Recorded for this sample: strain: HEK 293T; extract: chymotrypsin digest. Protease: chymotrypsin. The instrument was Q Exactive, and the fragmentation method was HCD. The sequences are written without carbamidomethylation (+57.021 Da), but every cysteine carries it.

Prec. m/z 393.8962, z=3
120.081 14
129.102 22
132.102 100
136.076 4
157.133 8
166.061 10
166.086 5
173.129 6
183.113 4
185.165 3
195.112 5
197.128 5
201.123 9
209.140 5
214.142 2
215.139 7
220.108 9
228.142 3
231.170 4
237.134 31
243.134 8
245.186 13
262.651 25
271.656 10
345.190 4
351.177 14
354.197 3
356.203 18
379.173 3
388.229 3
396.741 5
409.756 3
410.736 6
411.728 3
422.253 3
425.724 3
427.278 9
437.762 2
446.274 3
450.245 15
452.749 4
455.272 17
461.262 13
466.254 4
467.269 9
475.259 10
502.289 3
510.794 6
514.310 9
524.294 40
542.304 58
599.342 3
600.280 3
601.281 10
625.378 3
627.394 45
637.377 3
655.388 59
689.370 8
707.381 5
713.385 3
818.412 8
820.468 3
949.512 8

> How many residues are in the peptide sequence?
Number of residues: 10.

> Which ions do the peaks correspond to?
mz,ion
132.10,y1
231.17,y2
237.13,b2
351.18,b3
450.25,b4
707.38,b6
354.20,b6^2
820.47,b7
410.74,b7^2
949.51,b8
475.26,b8^2
689.37,b6-18
345.19,b6-18^2
466.25,b8-18^2
209.14,a2
422.25,a4

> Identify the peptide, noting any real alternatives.
VHNVKELEVL 99%

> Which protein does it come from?
Large ribosomal subunit protein eL32 (RPL32, P62910), residues 79 to 88.

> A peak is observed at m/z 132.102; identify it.
That peak, m/z 132.102, is y1: the last residue (L), charge 1+.